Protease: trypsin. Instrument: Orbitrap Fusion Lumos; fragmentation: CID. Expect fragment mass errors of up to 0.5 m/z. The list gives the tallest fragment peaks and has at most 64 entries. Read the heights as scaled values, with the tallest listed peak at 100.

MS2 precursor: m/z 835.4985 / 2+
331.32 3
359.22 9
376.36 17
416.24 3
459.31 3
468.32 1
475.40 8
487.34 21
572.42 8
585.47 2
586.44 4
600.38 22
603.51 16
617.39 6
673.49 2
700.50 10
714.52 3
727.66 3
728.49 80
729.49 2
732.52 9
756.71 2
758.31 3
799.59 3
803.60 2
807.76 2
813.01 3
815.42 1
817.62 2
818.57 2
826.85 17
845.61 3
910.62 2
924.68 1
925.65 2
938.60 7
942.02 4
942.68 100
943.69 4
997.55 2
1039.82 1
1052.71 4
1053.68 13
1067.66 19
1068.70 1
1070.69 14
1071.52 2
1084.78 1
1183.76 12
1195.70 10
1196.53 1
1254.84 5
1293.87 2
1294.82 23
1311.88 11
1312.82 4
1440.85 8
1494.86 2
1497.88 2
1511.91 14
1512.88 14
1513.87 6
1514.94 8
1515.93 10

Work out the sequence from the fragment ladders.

Converting the precursor at m/z 835.4985 (2+) to neutral mass gives 1668.982 Da.

y ions, from the C-terminus, starting at water plus a proton (19.018):
y1 376.36: +357.34 = K(+229.16)
y2 475.40: +99.04 = V
y3 603.51: +128.11 = Q
y4 732.52: +129.01 = E
y5 845.61: +113.09 = L/I
y6 942.68: +97.07 = P
y7 1070.69: +128.01 = Q
y8 1183.76: +113.07 = L/I
y9 1311.88: +128.12 = Q
Final y -> MH+: 358.11 = E with the terminal +229.16

Here is the b series, read from the N-terminus and starting from a proton (1.007):
b1 359.22: +358.21 = E with the terminal +229.16
b2 487.34: +128.12 = Q
b3 600.38: +113.04 = L/I
b4 728.49: +128.11 = Q
b6 938.60: +210.11 = a gap that may be L/I + P (this step gives no order)
b7 1067.66: +129.06 = E
b8 1195.70: +128.04 = Q
b9 1294.82: +99.12 = V
Delta (MH+ - H2O - last b): 357.16 = K(+229.16)

Spectrum assigned to (+229.16)-EQLQPLEQVK(+229.16) (calc. 1668.982 Da). The steps do not tell L from I, so the letters chosen there are not shown by the ladders.

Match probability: 99%
Fragment annotation: 331.32 -> a1; 359.22 -> b1; 376.36 -> y1; 459.31 -> a2; 475.40 -> y2; 487.34 -> b2; 572.42 -> a3; 585.47 -> y3-H2O; 586.44 -> y3-NH3; 600.38 -> b3; 603.51 -> y3; 700.50 -> a4; 714.52 -> y4-H2O; 728.49 -> b4; 729.49 -> b4 M+1; 732.52 -> y4; 826.85 -> parent-H2O²⁺; 845.61 -> y5; 924.68 -> y6-H2O; 938.60 -> b6; 942.68 -> y6; 943.69 -> y6 M+1; 1052.71 -> y7-H2O; 1053.68 -> y7-NH3; 1067.66 -> b7; 1068.70 -> b7 M+1; 1070.69 -> y7; 1071.52 -> y7 M+1; 1183.76 -> y8; 1195.70 -> b8; 1196.53 -> b8 M+1; 1293.87 -> y9-H2O; 1294.82 -> b9; 1311.88 -> y9; 1312.82 -> y9 M+1